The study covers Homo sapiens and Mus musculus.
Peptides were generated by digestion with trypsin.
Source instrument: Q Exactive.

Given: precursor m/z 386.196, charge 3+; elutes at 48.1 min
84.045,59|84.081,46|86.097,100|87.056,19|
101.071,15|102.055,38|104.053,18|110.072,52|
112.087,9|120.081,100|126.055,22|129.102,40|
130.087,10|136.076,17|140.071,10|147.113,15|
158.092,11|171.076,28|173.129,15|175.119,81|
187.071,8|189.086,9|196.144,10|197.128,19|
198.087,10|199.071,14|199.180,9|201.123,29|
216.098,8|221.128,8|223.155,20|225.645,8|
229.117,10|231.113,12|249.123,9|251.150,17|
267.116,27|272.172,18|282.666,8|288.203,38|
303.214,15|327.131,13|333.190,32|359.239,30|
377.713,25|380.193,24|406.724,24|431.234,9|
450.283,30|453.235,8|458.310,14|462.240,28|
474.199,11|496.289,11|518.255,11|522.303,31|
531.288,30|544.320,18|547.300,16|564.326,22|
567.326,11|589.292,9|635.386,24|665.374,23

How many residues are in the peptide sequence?
It contains 9 residues.

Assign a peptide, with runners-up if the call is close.
QSEFTNFKR (0.99)

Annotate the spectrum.
84.05,imm(E-H2O)
84.08,imm(K-NH3)
87.06,imm(N)
101.07,a1
102.06,imm(E)
112.09,imm(R-NH3)
120.08,imm(F)
158.09,y1-NH3
175.12,y1
198.09,b2-H2O
199.07,b2-NH3
216.10,b2
225.65,y3 2+
282.67,y4 2+
303.21,y2
327.13,b3-H2O
333.19,y5 2+
380.19,precursor-H2O 3+
406.72,y6 2+
450.28,y3
462.24,y7-H2O 2+
474.20,b4-H2O
547.30,y4-NH3
564.33,y4
665.37,y5

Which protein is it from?
Synaptojanin-2 (SYNJ2, O15056, Homo sapiens), residues 521 to 529 (not unique: other genes encoding it, 1).